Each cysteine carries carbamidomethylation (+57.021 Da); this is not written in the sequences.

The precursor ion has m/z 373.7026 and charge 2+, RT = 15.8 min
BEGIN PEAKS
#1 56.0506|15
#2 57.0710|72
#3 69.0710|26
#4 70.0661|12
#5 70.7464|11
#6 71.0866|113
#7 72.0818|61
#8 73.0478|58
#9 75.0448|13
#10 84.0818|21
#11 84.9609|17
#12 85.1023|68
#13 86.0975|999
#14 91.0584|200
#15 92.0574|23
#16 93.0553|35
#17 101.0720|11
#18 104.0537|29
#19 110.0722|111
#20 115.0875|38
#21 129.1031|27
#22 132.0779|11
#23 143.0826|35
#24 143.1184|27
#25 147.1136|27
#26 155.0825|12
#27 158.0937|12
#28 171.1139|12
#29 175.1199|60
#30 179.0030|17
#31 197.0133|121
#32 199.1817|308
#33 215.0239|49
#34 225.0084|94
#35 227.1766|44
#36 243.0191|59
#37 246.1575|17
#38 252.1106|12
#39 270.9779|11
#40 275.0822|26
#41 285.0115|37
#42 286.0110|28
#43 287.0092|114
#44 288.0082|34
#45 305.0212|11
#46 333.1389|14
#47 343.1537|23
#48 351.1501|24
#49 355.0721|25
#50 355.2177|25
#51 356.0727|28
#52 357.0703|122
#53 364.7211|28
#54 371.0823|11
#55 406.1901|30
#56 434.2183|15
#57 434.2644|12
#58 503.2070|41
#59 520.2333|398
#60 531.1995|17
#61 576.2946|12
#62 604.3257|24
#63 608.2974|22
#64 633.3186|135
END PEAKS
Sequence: AAAVQMR
Probability: 0.35
Could also be: another sequence or form 0.65
Precursor neutral mass: 745.391 Da
Ion assignments: 72.0818 is immonium V | 101.0720 is immonium Q | 104.0537 is immonium M | 115.0875 is a2 | 143.0826 is b2 | 158.0937 is y1-NH3 | 175.1199 is y1 | 434.2183 is y3 | 604.3257 is y5

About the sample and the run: Digestion enzyme: trypsin. The mass spectrometer was Q Exactive.